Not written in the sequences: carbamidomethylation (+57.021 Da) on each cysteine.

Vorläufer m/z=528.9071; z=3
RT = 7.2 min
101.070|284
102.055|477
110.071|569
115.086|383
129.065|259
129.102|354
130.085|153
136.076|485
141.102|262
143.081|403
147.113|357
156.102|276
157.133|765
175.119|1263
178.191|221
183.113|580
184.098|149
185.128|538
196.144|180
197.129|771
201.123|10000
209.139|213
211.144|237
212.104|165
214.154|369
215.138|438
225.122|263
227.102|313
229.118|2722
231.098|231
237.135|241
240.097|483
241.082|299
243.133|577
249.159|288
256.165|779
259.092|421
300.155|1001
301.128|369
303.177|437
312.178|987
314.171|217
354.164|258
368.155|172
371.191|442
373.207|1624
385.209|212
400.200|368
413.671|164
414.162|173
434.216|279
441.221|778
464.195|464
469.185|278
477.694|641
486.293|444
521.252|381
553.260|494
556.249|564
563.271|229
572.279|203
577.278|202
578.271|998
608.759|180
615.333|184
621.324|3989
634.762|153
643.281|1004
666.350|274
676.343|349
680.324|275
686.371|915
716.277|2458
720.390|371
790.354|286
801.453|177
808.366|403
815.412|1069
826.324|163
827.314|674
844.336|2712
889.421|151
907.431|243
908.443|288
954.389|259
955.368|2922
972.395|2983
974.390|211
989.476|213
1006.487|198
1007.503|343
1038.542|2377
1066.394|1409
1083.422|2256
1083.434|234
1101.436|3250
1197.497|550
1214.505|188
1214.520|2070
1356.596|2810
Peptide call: DLAALEQQCDEHR (prob. 0.99)
Modified residues: only the fixed ones | Precursor mass error: -0.2 ppm | Bonds covered: 11 of 12 | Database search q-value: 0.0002 | Order not fixed by the main ion series: D1-L2
Peak labels:
101.070 → Q immonium
102.055 → E immonium
110.071 → H immonium
115.086 → int AA-CO
143.081 → int AA
157.133 → int LA-CO
175.119 → y1
185.128 → int LA
201.123 → a2
215.138 → int LE-CO
225.122 → int LE-H2O
229.118 → b2
243.133 → int LE
256.165 → int LAA
300.155 → b3
312.178 → y2
314.171 → int ALE
371.191 → b4
385.209 → int AALE
413.671 → y6-H2O²⁺
414.162 → y6-NH3²⁺
441.221 → y3
477.694 → y7-H2O²⁺
556.249 → y4
634.762 → y10-NH3²⁺
643.281 → y10²⁺
716.277 → y5
826.324 → y6-H2O
827.314 → y6-NH3
844.336 → y6
954.389 → y7-H2O
955.368 → y7-NH3
972.395 → y7
1083.422 → y8-H2O
1101.436 → y8
1197.497 → y9-NH3
1214.520 → y9
1356.596 → y11

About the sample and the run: The enzyme used for digestion was trypsin. What were the spectra measured on? Orbitrap Fusion Lumos.